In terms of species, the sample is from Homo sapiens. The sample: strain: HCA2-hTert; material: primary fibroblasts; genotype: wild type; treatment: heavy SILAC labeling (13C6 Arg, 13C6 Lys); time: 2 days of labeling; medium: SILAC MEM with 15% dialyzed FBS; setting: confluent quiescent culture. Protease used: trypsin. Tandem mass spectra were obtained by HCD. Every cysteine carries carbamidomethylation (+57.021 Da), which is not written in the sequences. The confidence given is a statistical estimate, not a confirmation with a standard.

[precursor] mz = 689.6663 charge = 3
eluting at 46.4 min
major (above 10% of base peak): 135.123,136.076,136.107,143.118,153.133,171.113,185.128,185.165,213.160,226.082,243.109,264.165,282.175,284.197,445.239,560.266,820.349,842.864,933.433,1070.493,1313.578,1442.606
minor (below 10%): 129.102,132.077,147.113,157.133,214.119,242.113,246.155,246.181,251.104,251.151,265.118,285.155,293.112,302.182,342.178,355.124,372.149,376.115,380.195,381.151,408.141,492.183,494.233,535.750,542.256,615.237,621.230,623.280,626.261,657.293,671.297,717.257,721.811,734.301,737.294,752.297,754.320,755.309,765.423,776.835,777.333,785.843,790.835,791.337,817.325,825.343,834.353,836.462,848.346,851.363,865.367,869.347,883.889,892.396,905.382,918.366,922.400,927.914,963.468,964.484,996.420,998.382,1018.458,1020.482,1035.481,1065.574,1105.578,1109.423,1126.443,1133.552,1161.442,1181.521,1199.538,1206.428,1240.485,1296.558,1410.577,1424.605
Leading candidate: VLAVNQEN(deam)EKLMEEYEK (strong)
Modified residues: deamidation on N8
Molecular formula: C89H143N21O33S
Theoretical neutral mass: 2065.9878 Da
Error: -5.2 ppm
Cleavages seen: 7 of 16
Protein's organism: Homo sapiens
Order not fixed by the main ion series: V1-L2, N8-E16
Annotated peaks:
m/z 129.10: y_1-H2O
m/z 136.08: immonium Y
m/z 147.11: y_1
m/z 185.17: a_2
m/z 213.16: b_2
m/z 284.20: b_3
m/z 372.15: int. NQE
m/z 657.29: y_10++
m/z 721.81: y_11++
m/z 776.84: y_12-H2O++
m/z 777.33: y_12-NH3++
m/z 785.84: y_12++
m/z 834.35: y_13-NH3++
m/z 842.86: y_13++
m/z 883.89: y_14-NH3++
m/z 892.40: y_14++
m/z 927.91: y_15++
m/z 1181.52: y_9-NH3
m/z 1296.56: y_10-NH3
m/z 1313.58: y_10
m/z 1424.61: y_11-H2O